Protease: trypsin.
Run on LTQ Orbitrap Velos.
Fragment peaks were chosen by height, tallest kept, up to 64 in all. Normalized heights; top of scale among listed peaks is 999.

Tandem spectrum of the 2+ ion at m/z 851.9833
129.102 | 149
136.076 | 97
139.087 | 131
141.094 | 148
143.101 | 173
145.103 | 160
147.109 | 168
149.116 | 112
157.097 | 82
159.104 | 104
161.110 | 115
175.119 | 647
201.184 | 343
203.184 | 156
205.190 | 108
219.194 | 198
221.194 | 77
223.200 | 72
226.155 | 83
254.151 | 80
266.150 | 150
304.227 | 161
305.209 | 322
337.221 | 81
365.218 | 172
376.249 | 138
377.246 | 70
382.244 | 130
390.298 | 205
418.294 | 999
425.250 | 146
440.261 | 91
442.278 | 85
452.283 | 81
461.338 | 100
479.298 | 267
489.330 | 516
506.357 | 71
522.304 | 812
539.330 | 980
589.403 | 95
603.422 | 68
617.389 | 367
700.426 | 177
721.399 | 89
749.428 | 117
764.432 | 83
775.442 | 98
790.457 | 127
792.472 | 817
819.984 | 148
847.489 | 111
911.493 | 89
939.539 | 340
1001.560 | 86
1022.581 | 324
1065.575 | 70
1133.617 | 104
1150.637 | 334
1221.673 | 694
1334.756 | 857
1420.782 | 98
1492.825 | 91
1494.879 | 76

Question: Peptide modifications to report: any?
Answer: The answer is yes: an iTRAQ 8-plex tag on the N-terminus and oxidation on M4.

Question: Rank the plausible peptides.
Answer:
- (itraq8)-LAQM(ox)FPGVPPAVR - 99%

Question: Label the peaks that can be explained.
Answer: 129.102 [internal GV-CO] | 157.097 [internal GV] | 175.119 [y1] | 254.151 [internal PGV] | 266.150 [internal PPA] | 365.218 [internal VPPA] | 390.298 [a1] | 418.294 [b1] | 425.250 [y4-NH3] | 442.278 [y4] | 461.338 [a2] | 489.330 [b2] | 522.304 [y5-NH3] | 539.330 [y5] | 589.403 [a3] | 617.389 [b3] | 700.426 [b4-CH4SO] | 764.432 [b4] | 775.442 [y8-NH3] | 792.472 [y8] | 819.984 [p-CH4SO^2] | 911.493 [b5] | 939.539 [y9] | 1022.581 [y10-CH4SO] | 1065.575 [b7] | 1150.637 [y11-CH4SO] | 1221.673 [y12-CH4SO]

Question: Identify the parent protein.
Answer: Uncharacterized protein (PTTT1_LOCUS4324, A0A8J9WZW6), residues 161 to 173.

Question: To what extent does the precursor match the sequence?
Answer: The m/z should be 851.9844 in theory, so the error is -1.3 ppm.